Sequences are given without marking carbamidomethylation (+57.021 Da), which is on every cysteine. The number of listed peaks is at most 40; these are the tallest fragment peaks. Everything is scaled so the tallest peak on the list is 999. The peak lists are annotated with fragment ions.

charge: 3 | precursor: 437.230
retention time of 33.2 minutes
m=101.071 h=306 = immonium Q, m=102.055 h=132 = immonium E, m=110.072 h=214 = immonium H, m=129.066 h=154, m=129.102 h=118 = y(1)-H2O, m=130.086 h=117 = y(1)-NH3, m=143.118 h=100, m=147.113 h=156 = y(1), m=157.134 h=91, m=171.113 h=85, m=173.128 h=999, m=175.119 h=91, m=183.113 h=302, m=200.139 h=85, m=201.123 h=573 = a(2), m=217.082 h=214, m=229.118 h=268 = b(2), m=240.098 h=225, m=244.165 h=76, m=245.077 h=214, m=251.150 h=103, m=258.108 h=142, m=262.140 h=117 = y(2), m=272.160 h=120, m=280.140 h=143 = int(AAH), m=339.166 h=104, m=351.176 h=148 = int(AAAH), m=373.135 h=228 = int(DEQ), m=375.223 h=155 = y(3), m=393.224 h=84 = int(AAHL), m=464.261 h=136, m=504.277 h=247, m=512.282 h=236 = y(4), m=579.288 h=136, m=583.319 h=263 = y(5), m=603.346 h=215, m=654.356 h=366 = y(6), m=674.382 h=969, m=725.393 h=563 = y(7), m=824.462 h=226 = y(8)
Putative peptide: LDEQVAAAHLDK
Estimated probability: 0.99
PTMs: none
Elemental formula: C56H92N16O20
Monoisotopic mass: 1308.6674 Da
Cleavages seen: 9 of 11
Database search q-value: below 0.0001
From protein: adenosylhomocysteinase (ahcy, A0A8C4ESD6)
Protein positions: 398-409
Species: Dicentrarchus labrax

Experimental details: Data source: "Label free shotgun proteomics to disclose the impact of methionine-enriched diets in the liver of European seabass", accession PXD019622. The sample is from Dicentrarchus labrax. The sample: material: liver; time: 85 days of feeding. Enzyme used for proteolysis: trypsin. Instrument used: Q Exactive.